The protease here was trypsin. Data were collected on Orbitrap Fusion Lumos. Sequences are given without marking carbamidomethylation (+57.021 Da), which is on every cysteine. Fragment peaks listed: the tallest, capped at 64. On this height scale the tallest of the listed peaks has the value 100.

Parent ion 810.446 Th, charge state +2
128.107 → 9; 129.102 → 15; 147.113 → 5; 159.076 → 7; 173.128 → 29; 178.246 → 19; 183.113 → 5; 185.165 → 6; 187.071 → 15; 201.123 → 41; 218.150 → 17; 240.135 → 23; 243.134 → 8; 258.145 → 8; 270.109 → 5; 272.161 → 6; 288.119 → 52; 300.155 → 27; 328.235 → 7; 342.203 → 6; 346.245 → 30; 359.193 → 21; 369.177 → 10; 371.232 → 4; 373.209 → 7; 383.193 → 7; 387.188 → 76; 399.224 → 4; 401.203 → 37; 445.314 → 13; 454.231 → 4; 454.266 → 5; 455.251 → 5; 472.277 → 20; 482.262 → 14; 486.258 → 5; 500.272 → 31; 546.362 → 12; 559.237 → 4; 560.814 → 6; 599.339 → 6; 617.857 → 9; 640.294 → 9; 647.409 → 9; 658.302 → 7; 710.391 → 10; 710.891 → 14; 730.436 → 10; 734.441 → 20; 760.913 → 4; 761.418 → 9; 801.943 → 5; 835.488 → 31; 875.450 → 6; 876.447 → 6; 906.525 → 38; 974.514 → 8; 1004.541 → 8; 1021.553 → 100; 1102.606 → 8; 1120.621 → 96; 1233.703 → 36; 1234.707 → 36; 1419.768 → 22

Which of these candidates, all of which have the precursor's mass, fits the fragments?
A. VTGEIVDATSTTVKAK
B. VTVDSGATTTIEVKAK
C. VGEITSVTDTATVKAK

A.

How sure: firm
Marked peaks: 129.102 is y1-H2O | 147.113 is y1 | 159.076 is internal-TG | 173.128 is a2 | 183.113 is b2-H2O | 187.071 is internal-GE | 201.123 is b2 | 218.150 is y2 | 240.135 is b3-H2O | 243.134 is internal-EI | 258.145 is b3 | 270.109 is internal-TGE-H2O | 288.119 is internal-TGE | 300.155 is internal-GEI | 328.235 is y3-H2O | 342.203 is internal-EIV | 346.245 is y3 | 359.193 is a4 | 369.177 is b4-H2O | 387.188 is b4 | 399.224 is internal-GEIV | 401.203 is internal-TGEI | 445.314 is y4 | 472.277 is a5 | 482.262 is b5-H2O | 500.272 is b5 | 546.362 is y5 | 560.814 is y11^2 | 599.339 is b6 | 647.409 is y6 | 710.391 is y14^2 | 710.891 is y14^2 iso1 | 734.441 is y7 | 760.913 is y15^2 | 835.488 is y8 | 906.525 is y9 | 1021.553 is y10 | 1102.606 is y11-H2O | 1120.621 is y11 | 1233.703 is y12 | 1234.707 is y12 iso1 | 1419.768 is y14